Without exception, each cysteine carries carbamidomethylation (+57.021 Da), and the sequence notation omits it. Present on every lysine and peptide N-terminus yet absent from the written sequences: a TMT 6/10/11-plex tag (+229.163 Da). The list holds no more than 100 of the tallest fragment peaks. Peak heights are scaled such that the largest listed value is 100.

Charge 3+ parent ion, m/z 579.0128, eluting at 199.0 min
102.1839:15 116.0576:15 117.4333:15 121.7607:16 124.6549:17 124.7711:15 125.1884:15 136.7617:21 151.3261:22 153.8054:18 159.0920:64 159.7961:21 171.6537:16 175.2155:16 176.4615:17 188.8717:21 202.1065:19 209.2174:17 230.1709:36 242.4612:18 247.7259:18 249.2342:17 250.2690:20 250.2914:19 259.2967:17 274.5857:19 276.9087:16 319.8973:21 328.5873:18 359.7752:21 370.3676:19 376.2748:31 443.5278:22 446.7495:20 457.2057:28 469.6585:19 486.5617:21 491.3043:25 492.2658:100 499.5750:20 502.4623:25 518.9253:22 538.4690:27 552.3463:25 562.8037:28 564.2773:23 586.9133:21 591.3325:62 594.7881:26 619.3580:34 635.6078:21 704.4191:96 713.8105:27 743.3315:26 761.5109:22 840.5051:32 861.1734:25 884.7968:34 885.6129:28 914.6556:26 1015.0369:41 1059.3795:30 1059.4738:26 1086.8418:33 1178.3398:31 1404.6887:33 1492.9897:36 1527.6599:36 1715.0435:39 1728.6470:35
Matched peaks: 159.0920 (immonium W), 230.1709 (intact tag), 376.2748 (y1), 491.3043 (y2), 492.2658 (b2), 591.3325 (b3), 619.3580 (y3), 704.4191 (b4)
First choice: FDVLWLIQDK
Confidence: 0.95
Not ruled out: none
Precursor error: +2.5 ppm | Matched intensity: 24% | From protein: DNA replication licensing factor MCM7 (MCM7, A0A8B6GN57) | Measured neutral mass: 1734.017 Da

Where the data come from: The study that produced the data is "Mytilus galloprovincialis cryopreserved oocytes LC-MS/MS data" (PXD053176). The biological source of the sample is Mytilus galloprovincialis. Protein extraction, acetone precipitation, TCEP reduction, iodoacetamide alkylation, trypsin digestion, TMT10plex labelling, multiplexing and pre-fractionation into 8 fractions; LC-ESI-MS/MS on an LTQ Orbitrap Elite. The sample: material: oocytes; multiplexed conditions: seawater control, DMSO 1.5 M, ethylene glycol 1.5 M, each cryoprotectant with flash freezing or monitored slow freezing; fraction: 7. Proteolytic enzyme: trypsin. Acquisition was done on LTQ Orbitrap Elite.